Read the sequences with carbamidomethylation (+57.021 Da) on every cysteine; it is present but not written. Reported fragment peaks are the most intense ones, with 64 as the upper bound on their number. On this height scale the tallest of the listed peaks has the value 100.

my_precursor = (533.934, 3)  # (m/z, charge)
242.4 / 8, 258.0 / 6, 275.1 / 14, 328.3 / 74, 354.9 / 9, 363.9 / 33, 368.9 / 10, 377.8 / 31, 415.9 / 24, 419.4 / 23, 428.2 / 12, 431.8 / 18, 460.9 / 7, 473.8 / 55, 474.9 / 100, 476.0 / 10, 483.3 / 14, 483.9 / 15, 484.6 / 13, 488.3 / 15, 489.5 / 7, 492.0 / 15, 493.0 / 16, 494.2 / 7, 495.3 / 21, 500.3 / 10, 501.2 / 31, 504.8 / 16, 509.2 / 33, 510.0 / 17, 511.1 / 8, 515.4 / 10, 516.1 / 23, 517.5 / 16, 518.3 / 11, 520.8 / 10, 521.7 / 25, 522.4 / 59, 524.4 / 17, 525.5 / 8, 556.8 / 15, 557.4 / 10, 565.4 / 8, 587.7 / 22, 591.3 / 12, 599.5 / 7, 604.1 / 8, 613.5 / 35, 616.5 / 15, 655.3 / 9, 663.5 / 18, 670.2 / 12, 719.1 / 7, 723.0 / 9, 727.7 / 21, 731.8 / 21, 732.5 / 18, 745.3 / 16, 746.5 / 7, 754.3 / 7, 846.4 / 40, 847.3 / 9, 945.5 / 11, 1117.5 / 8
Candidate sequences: {"HHAHGDVTEQLLDK": "confident"}
Molecular formula: C68H106N22O23; Calculated monoisotopic mass: 1598.7801 Da; Backbone bonds with an ion: 11 of 13; Protein's organism: Arabidopsis thaliana; Precursor neutral mass: 1598.780 Da; Order not fixed by the main ion series: A3-H4, G5-D6
Interpreted peaks: 488.3 y4, 616.5 y5 +Q, 745.3 y6 +E, 846.4 y7 +T, 945.5 y8 +V, 1117.5 y10 +GD, 663.5 y12²⁺ +AH, 731.8 y13²⁺ +H, 275.1 b2 +HH, 483.3 b4 +AH, 242.4 b4²⁺, 655.3 b6 +GD, 328.3 b6²⁺, 754.3 b7 +V, 377.8 b7²⁺, 428.2 b8²⁺ +T, 493.0 b9²⁺ +E, 556.8 b10²⁺ +Q, 613.5 b11²⁺ +L, 670.2 b12²⁺ +L, 727.7 b13²⁺ +D, 599.5 y5-NH3, 368.9 b7-H2O²⁺, 483.9 b9-H2O²⁺, 746.5 y6 isotope, 847.3 y7 isotope

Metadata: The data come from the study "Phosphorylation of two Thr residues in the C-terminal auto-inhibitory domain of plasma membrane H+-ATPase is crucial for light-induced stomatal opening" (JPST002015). The sample material stems from Arabidopsis thaliana. Sample conditions: material: guard cell protoplasts; extract: phosphopeptides (HAMMOC enrichment). Digestion of the proteins employed trypsin. Instrument for these spectra: LTQ Orbitrap. Fragment masses are of low resolution, good to about 0.5 m/z.